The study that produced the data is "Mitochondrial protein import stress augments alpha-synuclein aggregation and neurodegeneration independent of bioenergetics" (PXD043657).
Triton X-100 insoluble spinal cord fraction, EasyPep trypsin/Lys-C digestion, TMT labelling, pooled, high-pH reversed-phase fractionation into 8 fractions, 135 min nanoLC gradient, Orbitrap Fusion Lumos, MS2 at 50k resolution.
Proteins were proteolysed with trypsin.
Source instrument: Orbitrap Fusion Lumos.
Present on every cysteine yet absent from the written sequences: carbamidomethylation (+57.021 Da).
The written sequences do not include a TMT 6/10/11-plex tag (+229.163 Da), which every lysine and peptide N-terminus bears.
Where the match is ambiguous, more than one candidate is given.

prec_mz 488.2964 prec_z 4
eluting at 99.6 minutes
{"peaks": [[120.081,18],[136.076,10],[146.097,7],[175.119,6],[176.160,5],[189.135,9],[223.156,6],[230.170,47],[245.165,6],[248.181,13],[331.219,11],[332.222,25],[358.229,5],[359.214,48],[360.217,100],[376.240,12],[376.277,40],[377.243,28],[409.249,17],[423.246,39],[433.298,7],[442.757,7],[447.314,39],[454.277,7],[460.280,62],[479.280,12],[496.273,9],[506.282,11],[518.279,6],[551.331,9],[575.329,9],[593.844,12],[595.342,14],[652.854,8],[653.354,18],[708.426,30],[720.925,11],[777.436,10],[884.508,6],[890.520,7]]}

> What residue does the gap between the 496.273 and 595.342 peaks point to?
Gap 99.069: valine (V), residue mass 99.068.

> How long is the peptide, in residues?
The peptide is 13 residues long.

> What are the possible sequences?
{"EHVIHIIDFGLAK": "firm"}

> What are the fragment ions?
[(376.277, "y1"), (447.314, "y2"), (359.214, "b1"), (496.273, "b2"), (595.342, "b3"), (708.426, "b4"), (423.246, "b5²⁺"), (593.844, "b8²⁺"), (331.219, "a1"), (120.081, "immonium F"), (230.170, "tag ion")]

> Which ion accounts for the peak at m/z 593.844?
The signal at m/z 593.844 is annotated b8²⁺: the first 8 residues (EHVIHIID), charge 2+.

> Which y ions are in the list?
y1 and y2.

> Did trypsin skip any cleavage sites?
Missed cleavages: none.

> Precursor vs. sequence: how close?
The calculated m/z comes out at 488.2949, for an error of +3.1 ppm.